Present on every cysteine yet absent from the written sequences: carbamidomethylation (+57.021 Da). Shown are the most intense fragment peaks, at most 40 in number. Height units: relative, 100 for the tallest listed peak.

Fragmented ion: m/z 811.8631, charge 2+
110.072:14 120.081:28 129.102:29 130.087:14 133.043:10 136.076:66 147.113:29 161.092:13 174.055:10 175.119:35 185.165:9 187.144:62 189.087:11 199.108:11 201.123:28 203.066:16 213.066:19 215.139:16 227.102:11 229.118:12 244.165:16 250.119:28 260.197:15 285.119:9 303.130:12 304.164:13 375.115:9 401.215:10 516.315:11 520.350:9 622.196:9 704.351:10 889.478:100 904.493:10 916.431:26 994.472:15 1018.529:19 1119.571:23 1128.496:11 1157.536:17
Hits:
1. TSNYYDDEDFIIK [confident]
Modifications: none
Elemental formula: C73H103N15O27
Calculated mass: 1621.7148 Da
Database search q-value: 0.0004
Observed mass: 1621.712 Da
Order taken from the database: T1-S2, D6-D9, F10-I11
Marked peaks: 120.081 -> imm(F), 129.102 -> y(1)-H2O, 130.087 -> y(1)-NH3, 136.076 -> imm(Y), 147.113 -> y(1), 161.092 -> a(2), 189.087 -> b(2), 260.197 -> y(2), 285.119 -> b(3)-H2O, 303.130 -> b(3), 520.350 -> y(4), 994.472 -> y(8), 1157.536 -> y(9)

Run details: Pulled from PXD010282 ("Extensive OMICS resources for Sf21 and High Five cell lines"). The study covers Spodoptera frugiperda and Trichoplusia ni. Sample conditions: strain: Sf21; material: cells; extract: tryptic peptides, high pH reversed-phase prefractionated; method: MaxQuant Andromeda peak list, HCD FTMS. Digestion enzyme: trypsin. Fragment peaks have been charge-reduced to 1+ wherever their charge could be determined.